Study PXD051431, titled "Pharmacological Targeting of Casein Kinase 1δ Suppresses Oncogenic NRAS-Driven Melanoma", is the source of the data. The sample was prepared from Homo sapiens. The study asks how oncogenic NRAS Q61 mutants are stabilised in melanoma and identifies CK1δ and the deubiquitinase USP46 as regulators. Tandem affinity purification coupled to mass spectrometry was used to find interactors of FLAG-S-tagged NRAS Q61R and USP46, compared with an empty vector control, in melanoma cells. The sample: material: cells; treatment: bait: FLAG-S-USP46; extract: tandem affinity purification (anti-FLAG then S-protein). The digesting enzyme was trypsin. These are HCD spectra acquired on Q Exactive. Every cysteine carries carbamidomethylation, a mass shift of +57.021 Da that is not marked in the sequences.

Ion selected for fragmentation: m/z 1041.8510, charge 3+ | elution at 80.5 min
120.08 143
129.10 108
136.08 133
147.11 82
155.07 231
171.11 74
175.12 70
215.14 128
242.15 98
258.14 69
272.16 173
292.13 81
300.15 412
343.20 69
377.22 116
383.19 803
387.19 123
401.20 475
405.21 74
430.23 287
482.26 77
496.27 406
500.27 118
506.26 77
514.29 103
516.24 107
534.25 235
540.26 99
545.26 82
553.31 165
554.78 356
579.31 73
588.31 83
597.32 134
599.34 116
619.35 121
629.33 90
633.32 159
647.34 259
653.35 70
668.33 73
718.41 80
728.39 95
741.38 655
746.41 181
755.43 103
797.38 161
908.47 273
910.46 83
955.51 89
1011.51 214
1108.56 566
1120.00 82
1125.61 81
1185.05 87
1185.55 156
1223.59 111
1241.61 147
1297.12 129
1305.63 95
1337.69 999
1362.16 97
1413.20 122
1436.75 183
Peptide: (+27.99)-SALTIQLIQNHFVDEYDPTIEDSYRK (confidence 90%)
Modifications: formylation on the N-terminus
Theoretical neutral mass: 3122.5197 Da
Intensity explained: 51%
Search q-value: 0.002
Observed mass: 3122.531 Da
Peak annotations:
120.08  imm. F
129.10  y1-H2O
136.08  imm. Y
147.11  y1
215.14  int(LT)
242.15  int(IQ)
272.16  a3
300.15  b3
343.20  int(TIQ)
383.19  b4-H2O
401.20  b4
496.27  b5-H2O
506.26  y8++
514.29  b5
553.31  y4
554.78  y9++
668.33  y5
755.43  b7
797.38  y6
910.46  y7
1011.51  y8
1108.56  y9
1120.00  y18-NH3++
1185.05  y19++
1185.55  y19++ isotope
1223.59  y10
1241.61  y20++
1297.12  y21-NH3++
1305.63  y21++
1362.16  y22++